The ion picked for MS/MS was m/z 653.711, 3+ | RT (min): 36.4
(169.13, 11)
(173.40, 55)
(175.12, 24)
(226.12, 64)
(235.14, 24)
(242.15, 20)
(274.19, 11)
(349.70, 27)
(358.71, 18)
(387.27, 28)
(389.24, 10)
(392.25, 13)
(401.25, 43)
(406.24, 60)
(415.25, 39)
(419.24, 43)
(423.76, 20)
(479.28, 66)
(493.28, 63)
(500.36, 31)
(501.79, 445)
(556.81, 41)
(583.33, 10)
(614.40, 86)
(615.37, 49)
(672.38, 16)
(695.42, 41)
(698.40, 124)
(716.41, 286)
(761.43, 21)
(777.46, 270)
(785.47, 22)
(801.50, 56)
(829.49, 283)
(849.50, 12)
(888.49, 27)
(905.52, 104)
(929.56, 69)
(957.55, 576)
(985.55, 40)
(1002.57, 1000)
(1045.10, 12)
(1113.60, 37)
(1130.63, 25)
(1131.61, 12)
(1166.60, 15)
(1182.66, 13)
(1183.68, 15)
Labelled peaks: 175.12 [y1] | 274.19 [y2] | 387.27 [y3] | 500.36 [y4] | 614.40 [y5] | 777.46 [y6] | 389.24 [y6++] | 905.52 [y7] | 1002.57 [y8] | 501.79 [y8++] | 1130.63 [y9] | 419.24 [b3] | 716.41 [b6] | 358.71 [b6++] | 829.49 [b7] | 415.25 [b7++] | 957.55 [b8] | 479.28 [b8++] | 1182.66 [b10] | 888.49 [y7-NH3] | 985.55 [y8-NH3] | 493.28 [y8-NH3++] | 1113.60 [y9-NH3] | 698.40 [b6-H2O] | 349.70 [b6-H2O++] | 406.24 [b7-H2O++] | 235.14 [a2] | 801.50 [a7] | 929.56 [a8] | 226.12 [QP internal] | 242.15 [LQ internal]
ID: YVRPVTLQPQYNLLVR
Reliability: near certain
Alternatives: nothing close
Modified residues: none | Calculated monoisotopic mass: 1958.1102 Da | Explained intensity: 91% | Bonds covered: 11 of 15 | Precursor neutral mass: 1958.111 Da | Order not fixed by the main ion series: Y1-R3, P4-T6

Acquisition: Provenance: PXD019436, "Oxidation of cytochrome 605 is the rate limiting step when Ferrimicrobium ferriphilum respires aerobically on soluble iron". The analysed material came from Ferrimicrobium acidiphilum DSM 19497. The sample: strain: DSM 19497; material: cells. The peptides come from proteins digested with trypsin. Measured on Orbitrap Fusion (HCD).